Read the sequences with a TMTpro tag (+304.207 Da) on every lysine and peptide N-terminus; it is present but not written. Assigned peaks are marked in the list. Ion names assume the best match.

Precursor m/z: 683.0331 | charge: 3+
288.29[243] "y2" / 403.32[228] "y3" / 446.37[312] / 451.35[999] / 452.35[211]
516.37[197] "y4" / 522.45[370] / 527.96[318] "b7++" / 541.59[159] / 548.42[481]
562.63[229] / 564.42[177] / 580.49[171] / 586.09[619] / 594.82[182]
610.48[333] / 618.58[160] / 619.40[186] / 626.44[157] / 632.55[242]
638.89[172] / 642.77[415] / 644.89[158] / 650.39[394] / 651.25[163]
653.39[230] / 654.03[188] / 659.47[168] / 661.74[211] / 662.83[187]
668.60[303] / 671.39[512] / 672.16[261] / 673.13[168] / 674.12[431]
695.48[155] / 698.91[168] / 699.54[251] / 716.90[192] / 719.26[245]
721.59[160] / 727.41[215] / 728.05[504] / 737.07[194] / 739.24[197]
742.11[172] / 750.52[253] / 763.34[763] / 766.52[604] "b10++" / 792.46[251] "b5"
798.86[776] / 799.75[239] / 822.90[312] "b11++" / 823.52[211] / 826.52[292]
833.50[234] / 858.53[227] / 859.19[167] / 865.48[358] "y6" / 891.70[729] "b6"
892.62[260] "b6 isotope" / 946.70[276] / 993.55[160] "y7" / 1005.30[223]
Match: SGLTEVYQWYLDLR
Confidence: 90%
Also possible: nothing close
PTMs: only the fixed ones; Mass error: +1.4 ppm; Matched intensity: 20%; Cleavages seen: 7 of 13; From protein: Asparaginyl-tRNA synthetase (NARS2, Q96I59)

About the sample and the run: This one is from Homo sapiens. Experimental condition: strain: HEK293T; material: cultured cells; extract: AHA-labelled newly synthesized proteins, streptavidin enrichment. Enzyme: trypsin. The instrument in this experiment was Orbitrap Fusion Lumos; ions were fragmented by CID. Fragment tolerance: 0.5 m/z.